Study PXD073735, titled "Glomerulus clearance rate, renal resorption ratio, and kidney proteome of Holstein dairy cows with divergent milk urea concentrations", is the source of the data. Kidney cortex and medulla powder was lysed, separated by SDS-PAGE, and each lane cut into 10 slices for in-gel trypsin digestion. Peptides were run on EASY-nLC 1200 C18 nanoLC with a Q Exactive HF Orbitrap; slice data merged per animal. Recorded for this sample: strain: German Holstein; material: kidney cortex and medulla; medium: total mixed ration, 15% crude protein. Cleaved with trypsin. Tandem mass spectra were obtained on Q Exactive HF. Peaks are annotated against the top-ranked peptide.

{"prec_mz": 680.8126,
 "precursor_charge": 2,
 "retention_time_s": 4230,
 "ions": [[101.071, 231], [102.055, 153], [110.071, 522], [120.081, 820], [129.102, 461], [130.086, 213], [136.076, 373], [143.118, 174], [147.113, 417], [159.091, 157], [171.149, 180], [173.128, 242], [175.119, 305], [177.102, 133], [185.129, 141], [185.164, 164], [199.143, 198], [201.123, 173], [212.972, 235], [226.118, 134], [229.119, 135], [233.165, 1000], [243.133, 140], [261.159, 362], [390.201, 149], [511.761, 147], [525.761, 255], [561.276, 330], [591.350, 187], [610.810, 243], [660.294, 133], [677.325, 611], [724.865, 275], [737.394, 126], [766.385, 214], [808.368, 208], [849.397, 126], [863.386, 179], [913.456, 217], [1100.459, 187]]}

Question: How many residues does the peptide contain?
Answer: A total of 11 residues.

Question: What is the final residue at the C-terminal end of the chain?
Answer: Residue: lysine (K).

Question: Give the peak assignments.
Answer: 147.113 -> y1, 677.325 -> y6, 808.368 -> y7, 261.159 -> b2, 390.201 -> b3, 129.102 -> y1-H2O, 130.086 -> y1-NH3, 660.294 -> y6-NH3, 233.165 -> a2, 243.133 -> internal IE, 102.055 -> Imm-E, 120.081 -> Imm-F, 136.076 -> Imm-Y

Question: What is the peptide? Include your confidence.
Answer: FIEYMPFDGNK
Assignment confidence: probable

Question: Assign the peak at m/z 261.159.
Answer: The ion observed at m/z 261.159 is b2. It represents the first 2 residues (FI), charge 1+.

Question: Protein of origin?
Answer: Molybdenum cofactor biosynthesis protein 1 (MOCS1, Q1JQD7), residues 242 to 252.